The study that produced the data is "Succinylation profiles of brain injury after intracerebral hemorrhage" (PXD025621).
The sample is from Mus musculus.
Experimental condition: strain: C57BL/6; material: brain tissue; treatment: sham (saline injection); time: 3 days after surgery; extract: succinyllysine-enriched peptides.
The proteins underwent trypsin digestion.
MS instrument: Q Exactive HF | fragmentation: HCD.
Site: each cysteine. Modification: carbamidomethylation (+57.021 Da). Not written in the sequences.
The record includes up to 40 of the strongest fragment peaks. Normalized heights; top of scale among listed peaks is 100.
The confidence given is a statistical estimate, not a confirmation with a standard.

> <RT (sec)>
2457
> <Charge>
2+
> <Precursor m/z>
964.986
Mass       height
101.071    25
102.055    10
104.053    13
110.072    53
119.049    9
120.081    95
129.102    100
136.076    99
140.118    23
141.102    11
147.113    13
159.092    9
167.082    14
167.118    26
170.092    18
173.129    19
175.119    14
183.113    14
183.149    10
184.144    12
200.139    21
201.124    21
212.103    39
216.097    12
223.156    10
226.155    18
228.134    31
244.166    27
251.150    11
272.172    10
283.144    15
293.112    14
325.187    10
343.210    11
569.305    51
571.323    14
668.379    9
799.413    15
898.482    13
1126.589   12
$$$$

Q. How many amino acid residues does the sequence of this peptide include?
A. Length: 16 residues.

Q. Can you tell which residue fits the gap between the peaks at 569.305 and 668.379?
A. The difference is 99.074, which corresponds to valine (V), residue mass 99.068.

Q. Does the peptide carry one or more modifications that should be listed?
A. Yes, this peptide has succinylation on K8.

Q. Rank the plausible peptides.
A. TVMEGWVK(succ)VMVPEAPR, near certain

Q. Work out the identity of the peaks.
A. y1 (175.12) | y2 (272.17) | y3 (343.21) | y5 (569.31) | y6 (668.38) | y7 (799.41) | y8 (898.48) | y9 (1126.59) | b2 (201.12) | b2-H2O (183.11) | a2 (173.13) | E immonium (102.06) | M immonium (104.05) | W immonium (159.09)

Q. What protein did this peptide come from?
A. Hydroxyacyl-thioester dehydratase type 2 (Rpp14, J3QMX0), residues 142 to 157.

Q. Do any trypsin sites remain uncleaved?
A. There are none.

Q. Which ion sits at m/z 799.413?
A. Peak m/z 799.413 -> y7: the last 7 residues (MVPEAPR), charge 1+.